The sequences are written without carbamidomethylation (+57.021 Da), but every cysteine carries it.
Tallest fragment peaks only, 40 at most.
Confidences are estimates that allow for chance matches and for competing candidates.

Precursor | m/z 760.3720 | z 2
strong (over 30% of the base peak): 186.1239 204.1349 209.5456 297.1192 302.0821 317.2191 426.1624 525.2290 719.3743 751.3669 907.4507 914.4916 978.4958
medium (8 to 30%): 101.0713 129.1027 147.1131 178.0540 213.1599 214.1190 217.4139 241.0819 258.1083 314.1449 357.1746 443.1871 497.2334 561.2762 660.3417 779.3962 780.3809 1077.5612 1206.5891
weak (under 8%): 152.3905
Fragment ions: [(147.1131, "y1"), (204.1349, "y2"), (317.2191, "y3"), (779.3962, "y7"), (907.4507, "y8"), (978.4958, "y9"), (1077.5612, "y10"), (1206.5891, "y11"), (314.1449, "b3"), (443.1871, "b4"), (129.1027, "y1-H2O"), (186.1239, "y2-H2O"), (914.4916, "y9-CH4SO"), (297.1192, "b3-NH3"), (426.1624, "b4-NH3"), (525.2290, "b5-NH3"), (101.0713, "a1"), (751.3669, "p-H2O++"), (213.1599, "int VL"), (258.1083, "int QE"), (357.1746, "int QEV")]
Peptide: QGQEVAQDM(+15.99)TVLGK
Confidence in the match: 0.99
Runners-up: none in contention
Molecular formula: C62H106N18O24S
Error: -3.5 ppm
Bonds covered: 8 of 13
Protein match: Probable phosphoketolase (BSQ49_05445, A0A3Q8CC37)
Protein's organism: Liquorilactobacillus hordei
Observed mass: 1518.729 Da
Residues whose order the peaks leave open: Q1-Q3, D8-V11

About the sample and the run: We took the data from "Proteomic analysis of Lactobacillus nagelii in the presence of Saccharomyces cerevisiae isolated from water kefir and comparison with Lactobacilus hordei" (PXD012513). Experimental condition: organism: Liquorilactobacillus hordei; strain: TMW 1.1822; material: whole culture cells; treatment: none (single culture); time: 10 hour; medium: water kefir medium. The sample was digested using trypsin. The mass spectrometer used was Q Exactive HF, with HCD as the fragmentation method.